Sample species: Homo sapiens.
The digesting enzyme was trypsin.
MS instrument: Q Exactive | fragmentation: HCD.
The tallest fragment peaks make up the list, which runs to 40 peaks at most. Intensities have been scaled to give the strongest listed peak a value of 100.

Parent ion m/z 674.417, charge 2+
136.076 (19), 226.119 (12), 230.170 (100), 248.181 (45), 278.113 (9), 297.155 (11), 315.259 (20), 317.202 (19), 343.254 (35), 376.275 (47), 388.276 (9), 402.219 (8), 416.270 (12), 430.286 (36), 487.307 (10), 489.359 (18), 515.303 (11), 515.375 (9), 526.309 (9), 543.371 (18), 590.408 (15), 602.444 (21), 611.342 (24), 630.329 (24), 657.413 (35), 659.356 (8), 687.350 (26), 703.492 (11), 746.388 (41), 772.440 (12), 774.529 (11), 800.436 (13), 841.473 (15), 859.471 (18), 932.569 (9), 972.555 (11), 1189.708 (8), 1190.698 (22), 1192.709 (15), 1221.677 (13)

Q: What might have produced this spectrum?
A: (+229.16)-SVSQDLIK(+229.16)
Chance of being right: 99%

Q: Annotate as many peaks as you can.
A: y1 +K(+229.16) at 376.275; y2 +I at 489.359; y3 +L at 602.444; y6 +SQD at 932.569; b1 +(+229.16)-S at 317.202; b2 +V at 416.270; b5 +SQD at 746.388; b6 +L at 859.471; b7 +I at 972.555; a2 at 388.276; intact tag at 230.170

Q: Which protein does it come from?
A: LIM and calponin homology domains-containing protein 1 (LIMCH1, Q9UPQ0), residues 377 to 384.

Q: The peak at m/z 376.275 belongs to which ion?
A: That peak, m/z 376.275, is y1: the last residue (K), charge 1+.

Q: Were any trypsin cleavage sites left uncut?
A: No missed cleavages.